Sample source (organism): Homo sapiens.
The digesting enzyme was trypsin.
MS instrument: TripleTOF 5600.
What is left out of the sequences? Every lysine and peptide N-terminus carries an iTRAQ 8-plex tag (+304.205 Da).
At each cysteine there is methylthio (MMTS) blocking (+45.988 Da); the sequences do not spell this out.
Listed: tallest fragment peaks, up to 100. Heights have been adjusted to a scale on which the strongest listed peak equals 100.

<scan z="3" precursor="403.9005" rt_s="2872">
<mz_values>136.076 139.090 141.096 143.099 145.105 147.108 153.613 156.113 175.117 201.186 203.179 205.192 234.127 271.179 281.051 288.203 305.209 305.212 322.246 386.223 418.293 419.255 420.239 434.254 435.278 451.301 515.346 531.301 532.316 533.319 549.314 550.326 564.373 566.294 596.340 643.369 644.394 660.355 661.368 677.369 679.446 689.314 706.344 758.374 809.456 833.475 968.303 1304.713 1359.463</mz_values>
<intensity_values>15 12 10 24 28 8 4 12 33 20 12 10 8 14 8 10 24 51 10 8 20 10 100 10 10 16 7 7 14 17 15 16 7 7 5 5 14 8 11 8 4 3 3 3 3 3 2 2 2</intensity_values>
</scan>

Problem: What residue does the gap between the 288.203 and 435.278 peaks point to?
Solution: Difference 147.075, in line with phenylalanine (F) (residue mass 147.068).

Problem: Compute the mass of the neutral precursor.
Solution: Evaluating 3 × (m/z − 1.00728) gives 1208.680 Da.

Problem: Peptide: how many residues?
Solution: Residues: 7.

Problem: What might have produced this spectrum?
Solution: DLQNFLR - 99%

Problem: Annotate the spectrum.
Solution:
175.12  y1
271.18  y2-NH3
288.20  y2
305.21  cleaved tag
420.24  b1
435.28  y3
531.30  y4-H2O
533.32  b2
549.31  y4
643.37  b3-H2O
660.36  y5-NH3
677.37  y5